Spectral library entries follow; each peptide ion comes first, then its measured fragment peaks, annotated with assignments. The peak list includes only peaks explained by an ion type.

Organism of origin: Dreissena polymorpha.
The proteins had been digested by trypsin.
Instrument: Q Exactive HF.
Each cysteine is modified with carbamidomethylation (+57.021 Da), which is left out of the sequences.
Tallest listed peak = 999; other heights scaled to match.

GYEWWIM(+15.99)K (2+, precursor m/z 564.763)
84.045, 30 "E-H2O immonium"
84.081, 146 "K-NH3 immonium"
86.097, 357 "L/I immonium"
102.055, 97 "E immonium"
129.102, 194 "y1-H2O+"
130.086, 82 "y1-NH3+"
136.076, 528 "Y immonium"
147.113, 93 "y1+"
159.092, 255 "W immonium"
193.097, 999 "a2+"
221.092, 204 "b2+"
230.149, 85 "y2-CH4SO+"
261.127, 25 "int. IM(+15.99)"
276.136, 24 "y2-H2O+"
288.132, 21 "int. EW-CO"
294.148, 246 "y2+"
298.118, 19 "int. EW-H2O"
316.128, 65 "int. EW"
343.234, 72 "y3-CH4SO+"
350.133, 17 "b3+"
373.164, 70 "int. WW"
407.234, 129 "y3+"
447.204, 16 "int. WIM(+15.99)"
484.197, 74 "int. EWW-H2O"
502.207, 49 "int. EWW"
529.316, 102 "y4-CH4SO+"
593.310, 94 "y4+"
715.390, 85 "y5-CH4SO+"
779.393, 71 "y5+"
844.434, 58 "y6-CH4SO+"
908.429, 25 "y6+"
Estimated confidence: 99%

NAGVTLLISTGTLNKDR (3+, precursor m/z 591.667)
158.092, 569 "a2+"
169.060, 133 "b2-NH3+"
175.119, 261 "y1+"
186.087, 679 "b2+"
187.144, 259 "int. TL-CO"
197.128, 90 "int. TL-H2O"
199.180, 144 "int. LL-CO"
215.139, 331 "int. TL"
226.082, 64 "b3-NH3+"
227.176, 114 "int. LL"
228.133, 51 "int. LN"
240.134, 125 "int. GVT-H2O"
243.109, 268 "b3+"
258.144, 162 "int. GVT"
328.223, 176 "int. TLL"
371.228, 98 "int. GVTL"
496.259, 141 "y9++"
532.284, 110 "y4+"
539.279, 66 "b6-NH3+"
552.806, 148 "y10++"
609.348, 140 "y11++"
716.415, 95 "y13++"
746.411, 67 "y6+"
803.435, 275 "y7+"
904.481, 270 "y8+"
973.504, 60 "y9-H2O+"
974.498, 82 "y9-NH3+"
991.517, 999 "y9+"
1104.598, 597 "y10+"
1217.683, 289 "y11+"
Estimated confidence: 99%

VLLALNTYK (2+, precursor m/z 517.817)
72.081, 434 "V immonium"
84.081, 137 "K-NH3 immonium"
86.097, 999 "L/I immonium"
87.055, 20 "N immonium"
129.102, 214 "y1-H2O+"
130.086, 28 "y1-NH3+"
136.076, 129 "Y immonium"
147.112, 93 "y1+"
157.134, 54 "int. LA-CO"
185.127, 78 "int. LA"
185.165, 588 "a2+"
199.180, 70 "int. LL-CO"
213.160, 272 "b2+"
216.097, 25 "int. NT"
227.174, 21 "int. LL"
298.210, 20 "int. LLA"
310.176, 53 "y2+"
311.170, 21 "int. LNT-H2O"
329.182, 29 "int. LNT"
400.216, 28 "int. ALNT"
411.223, 85 "y3+"
525.264, 77 "y4+"
638.344, 69 "y5+"
709.386, 157 "y6+"
822.471, 176 "y7+"
935.545, 20 "y8+"
Estimated confidence: 99%

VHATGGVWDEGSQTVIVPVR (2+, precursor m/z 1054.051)
175.119, 146 "y1+"
209.103, 116 "int. HA"
209.140, 144 "a2+"
237.134, 999 "b2+"
287.136, 24 "int. ATGG"
290.160, 36 "b3-H2O+"
308.171, 582 "b3+"
310.151, 25 "int. HAT"
371.240, 545 "y3+"
409.220, 121 "b4+"
448.231, 34 "b5-H2O+"
466.242, 43 "b5+"
470.308, 252 "y4+"
495.265, 40 "a6+"
523.262, 188 "b6+"
583.395, 130 "y5+"
594.333, 148 "a7+"
604.320, 29 "b7-H2O+"
622.330, 246 "b7+"
682.465, 42 "y6+"
783.511, 77 "y7+"
808.411, 81 "b8+"
923.428, 40 "b9+"
996.007, 29 "y19-NH3++"
1004.508, 124 "y19++"
1045.035, 42 "prec-H2O++"
1045.531, 114 "prec-NH3++"
1184.662, 382 "y11+"
1299.693, 329 "y12+"
1485.769, 651 "y13+"
1524.699, 35 "b15+"
1584.824, 88 "y14+"
1585.827, 98 "y14+ 13C"
1637.777, 99 "b16+"
1641.857, 160 "y15+"
1698.870, 332 "y16+"
1736.844, 119 "b17+"
1799.939, 447 "y17+"
1870.976, 535 "y18+"
Estimated confidence: 99%

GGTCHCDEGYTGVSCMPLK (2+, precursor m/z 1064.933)
147.113, 346 "y1+"
183.150, 233 "int. PL-CO"
211.144, 93 "int. PL"
298.095, 108 "int. CH"
357.250, 999 "y3+"
485.190, 218 "a5+"
488.289, 224 "y4+"
513.186, 197 "b5+"
648.322, 110 "y5+"
673.215, 97 "b6+"
735.350, 311 "y6+"
788.250, 233 "b7+"
877.367, 79 "y15++"
891.452, 85 "y8+"
917.284, 120 "b8+"
992.487, 210 "y9+"
1137.367, 220 "b10+"
1212.573, 222 "y11+"
1238.413, 92 "b11+"
1341.603, 124 "y12+"
1394.510, 103 "b13+"
1456.662, 261 "y13+"
1616.670, 259 "y14+"
1772.627, 118 "b16+"
Estimated confidence: 99%